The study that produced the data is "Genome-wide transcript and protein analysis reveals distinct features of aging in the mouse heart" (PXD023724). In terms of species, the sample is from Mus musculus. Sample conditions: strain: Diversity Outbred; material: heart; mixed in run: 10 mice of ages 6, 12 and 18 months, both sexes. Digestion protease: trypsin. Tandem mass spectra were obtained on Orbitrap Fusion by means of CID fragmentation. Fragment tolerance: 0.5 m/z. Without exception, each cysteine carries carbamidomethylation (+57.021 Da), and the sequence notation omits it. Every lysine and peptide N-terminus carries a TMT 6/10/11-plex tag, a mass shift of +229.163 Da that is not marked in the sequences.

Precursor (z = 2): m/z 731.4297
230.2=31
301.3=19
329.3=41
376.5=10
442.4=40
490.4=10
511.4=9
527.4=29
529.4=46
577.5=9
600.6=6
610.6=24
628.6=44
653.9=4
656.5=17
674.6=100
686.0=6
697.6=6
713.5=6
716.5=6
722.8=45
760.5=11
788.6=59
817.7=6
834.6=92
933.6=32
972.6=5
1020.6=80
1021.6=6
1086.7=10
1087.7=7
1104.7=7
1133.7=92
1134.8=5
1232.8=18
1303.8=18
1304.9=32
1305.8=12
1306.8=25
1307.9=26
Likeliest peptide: VLSVCPSNK, probability 0.99
Mods: only the fixed ones; Molecular formula: C58[13C]8H114N14[15N]2O18S; Explained intensity: 78%; Backbone bonds with an ion: 8 of 8; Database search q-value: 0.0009; From protein: Junction plakoglobin (Jup, Q02257); Species: Mus musculus; Observed mass: 1460.845 Da
Peak identities: 301.3 a1, 329.3 b1, 376.5 y1, 442.4 b2, 490.4 y2, 511.4 b3-H2O, 529.4 b3, 577.5 y3, 600.6 a4, 610.6 b4-H2O, 628.6 b4, 656.5 y4-H2O, 674.6 y4, 722.8 prec-H2O²⁺, 760.5 a5, 788.6 b5, 834.6 y5, 933.6 y6, 972.6 b7, 1020.6 y7, 1021.6 y7+i, 1086.7 b8, 1087.7 b8+i, 1133.7 y8, 1134.8 y8+i